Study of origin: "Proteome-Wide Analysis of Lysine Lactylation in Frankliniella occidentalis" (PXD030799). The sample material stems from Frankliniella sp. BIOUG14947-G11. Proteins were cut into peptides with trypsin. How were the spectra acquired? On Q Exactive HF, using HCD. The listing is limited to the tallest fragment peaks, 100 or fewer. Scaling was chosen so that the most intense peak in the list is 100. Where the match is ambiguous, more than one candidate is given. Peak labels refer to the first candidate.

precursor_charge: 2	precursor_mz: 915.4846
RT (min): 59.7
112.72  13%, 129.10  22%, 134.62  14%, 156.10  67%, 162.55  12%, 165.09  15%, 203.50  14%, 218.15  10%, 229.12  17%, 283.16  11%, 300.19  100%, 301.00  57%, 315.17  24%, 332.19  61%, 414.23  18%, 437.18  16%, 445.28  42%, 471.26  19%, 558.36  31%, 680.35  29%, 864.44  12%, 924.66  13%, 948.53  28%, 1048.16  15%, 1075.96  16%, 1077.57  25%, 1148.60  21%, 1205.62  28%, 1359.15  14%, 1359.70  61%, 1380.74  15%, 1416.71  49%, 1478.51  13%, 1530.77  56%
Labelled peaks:
* 218.15 = y2 +AK
* 332.19 = y3 +N
* 445.28 = y4 +I
* 558.36 = y5 +L
* 948.53 = y8 +GFW
* 1077.57 = y9 +E
* 1148.60 = y10 +A
* 1205.62 = y11 +G
* 1359.70 = y13 +PG
* 680.35 = y13^2+
* 1416.71 = y14 +G
* 1530.77 = y15 +N
* 300.19 = b2 +VK(+72.02)
* 414.23 = b3 +N
* 471.26 = b4 +G
* 129.10 = y1-H2O
* 315.17 = y3-NH3
* 283.16 = b2-NH3
Leading candidate: VK(+72.02)NGPGGAEGFWLINAK
Conf.: 90%
Calculated monoisotopic mass: 1828.9472 Da
Bond coverage: 11 of 16
Precursor neutral mass: 1828.955 Da
Order taken from the database: V1-K2, P5-G6, G10-W12, A16-K17